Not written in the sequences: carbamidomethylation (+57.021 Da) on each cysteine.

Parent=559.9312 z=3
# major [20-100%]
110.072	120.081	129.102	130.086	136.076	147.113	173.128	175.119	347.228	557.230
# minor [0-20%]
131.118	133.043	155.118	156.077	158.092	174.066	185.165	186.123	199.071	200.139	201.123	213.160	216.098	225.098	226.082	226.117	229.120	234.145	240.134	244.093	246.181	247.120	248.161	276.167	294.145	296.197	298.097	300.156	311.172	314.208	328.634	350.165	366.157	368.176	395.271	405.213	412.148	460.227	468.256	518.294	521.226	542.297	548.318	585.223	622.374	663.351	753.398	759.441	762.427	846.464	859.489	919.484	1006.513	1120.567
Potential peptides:
* HYM[+15.9949]HAYNNLLETR: 0.60
* HYM[+15.9949]HAYNNILETR: 0.40
Leucine and isoleucine cannot be told apart here.
Neutral mass: 1676.772 Da
Peak annotations (top candidate): 110.072 -> Imm-H; 136.076 -> Imm-Y; 158.092 -> y1-NH3; 175.119 -> y1; 276.167 -> y2; 328.634 -> b5++; 405.213 -> y3; 518.294 -> y4; 521.226 -> b4-CH4SO; 557.230 -> a4; 585.223 -> b4

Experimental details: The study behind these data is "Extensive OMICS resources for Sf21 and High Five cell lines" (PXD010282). The study covers Spodoptera frugiperda and Trichoplusia ni. Sample details: strain: Sf21; material: cells; extract: tryptic peptides, high pH reversed-phase prefractionated; method: MaxQuant Andromeda peak list, HCD FTMS. The enzyme used for digestion was trypsin. Note that fragments of known charge are reported as if singly charged.